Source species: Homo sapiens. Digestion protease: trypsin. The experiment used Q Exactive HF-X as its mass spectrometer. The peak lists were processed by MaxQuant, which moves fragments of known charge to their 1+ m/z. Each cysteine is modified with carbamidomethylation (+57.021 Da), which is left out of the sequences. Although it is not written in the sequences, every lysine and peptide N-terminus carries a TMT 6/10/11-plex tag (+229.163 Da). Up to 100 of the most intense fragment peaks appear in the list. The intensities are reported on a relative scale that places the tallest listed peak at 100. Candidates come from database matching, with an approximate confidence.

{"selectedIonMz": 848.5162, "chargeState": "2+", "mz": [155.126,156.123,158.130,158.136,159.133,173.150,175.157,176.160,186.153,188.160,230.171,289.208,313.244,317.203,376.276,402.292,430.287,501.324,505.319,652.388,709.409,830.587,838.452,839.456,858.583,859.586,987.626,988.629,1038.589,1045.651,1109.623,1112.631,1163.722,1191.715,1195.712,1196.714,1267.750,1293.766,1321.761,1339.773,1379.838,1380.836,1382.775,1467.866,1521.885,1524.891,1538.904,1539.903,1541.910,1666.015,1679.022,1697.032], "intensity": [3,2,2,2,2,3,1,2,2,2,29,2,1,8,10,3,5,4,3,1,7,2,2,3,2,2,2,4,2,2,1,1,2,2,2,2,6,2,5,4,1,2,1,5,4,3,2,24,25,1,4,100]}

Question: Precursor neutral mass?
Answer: The neutral mass is 1695.018 Da, from (m/z − 1.00728) × 2.

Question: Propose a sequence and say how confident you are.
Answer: SIAKEGFEK (very high)

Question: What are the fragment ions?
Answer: y1 at 376.276, y2 at 505.319, y3 at 652.388, y4 at 709.409, y5 at 838.452, y6 at 1195.712, y8 at 1379.838, b1 at 317.203, b2 at 430.287, b3 at 501.324, b4 at 858.583, b5 at 987.626, b7 at 1191.715, a1 at 289.208, a2 at 402.292, a4 at 830.587, a7 at 1163.722, intact tag at 230.171

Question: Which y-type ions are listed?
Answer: y1, y2, y3, y4, y5, y6 and y8.

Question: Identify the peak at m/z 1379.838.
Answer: Peak at m/z 1379.838, assigned y8: the last 8 residues (IAKEGFEK), charge 1+.